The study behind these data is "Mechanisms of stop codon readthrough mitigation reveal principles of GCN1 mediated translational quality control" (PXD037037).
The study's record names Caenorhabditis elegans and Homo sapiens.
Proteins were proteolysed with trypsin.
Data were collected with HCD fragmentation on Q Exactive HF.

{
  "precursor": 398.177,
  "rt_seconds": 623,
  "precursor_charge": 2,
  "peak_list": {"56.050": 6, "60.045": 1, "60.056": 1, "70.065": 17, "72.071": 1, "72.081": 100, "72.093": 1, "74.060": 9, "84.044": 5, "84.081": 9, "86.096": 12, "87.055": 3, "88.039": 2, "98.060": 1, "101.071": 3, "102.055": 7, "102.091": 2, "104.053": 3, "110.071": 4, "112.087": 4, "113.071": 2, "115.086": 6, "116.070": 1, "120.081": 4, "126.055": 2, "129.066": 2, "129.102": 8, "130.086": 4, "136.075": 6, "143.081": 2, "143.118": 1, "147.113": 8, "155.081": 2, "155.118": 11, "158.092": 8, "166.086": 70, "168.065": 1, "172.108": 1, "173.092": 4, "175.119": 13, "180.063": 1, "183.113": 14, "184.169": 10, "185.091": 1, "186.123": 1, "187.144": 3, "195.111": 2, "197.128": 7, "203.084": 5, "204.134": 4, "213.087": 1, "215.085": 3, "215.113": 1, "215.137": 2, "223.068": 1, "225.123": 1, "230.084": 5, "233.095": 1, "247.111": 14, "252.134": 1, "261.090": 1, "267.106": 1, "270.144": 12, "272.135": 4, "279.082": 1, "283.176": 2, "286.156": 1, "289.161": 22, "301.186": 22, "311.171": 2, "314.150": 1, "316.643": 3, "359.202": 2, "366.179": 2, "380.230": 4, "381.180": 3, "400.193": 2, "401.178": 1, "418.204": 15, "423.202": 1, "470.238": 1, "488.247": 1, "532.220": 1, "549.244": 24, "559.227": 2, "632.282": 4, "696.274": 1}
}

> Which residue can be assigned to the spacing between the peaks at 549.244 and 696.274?
Gap: 147.030 | Match: methionine (M) with oxidation | Residue mass: 147.035

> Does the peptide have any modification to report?
Yes, the peptide has oxidation on M2.

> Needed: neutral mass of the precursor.
794.339 Da, which is the difference m/z − 1.00728 multiplied by 2.

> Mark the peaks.
72.081 -> Imm-V; 549.244 -> y5; 289.161 -> y3; 418.204 -> y4; 247.111 -> b2; 183.113 -> b2-CH4SO; 175.119 -> y1; 158.092 -> y1-NH3; 102.055 -> Imm-E; 84.044 -> Imm-E-H2O; 272.135 -> y3-NH3; 632.282 -> y6-CH4SO; 112.087 -> Imm-R-NH3; 104.053 -> Imm-M; 400.193 -> y4-H2O; 366.179 -> p-CH4SO++; 215.113 -> y2-NH3; 696.274 -> y6; 401.178 -> y4-NH3; 532.220 -> y5-NH3

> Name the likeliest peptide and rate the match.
{"VM[Oxidation]MEGGR": 0.99}

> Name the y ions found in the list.
y1, y3, y4, y5 and y6.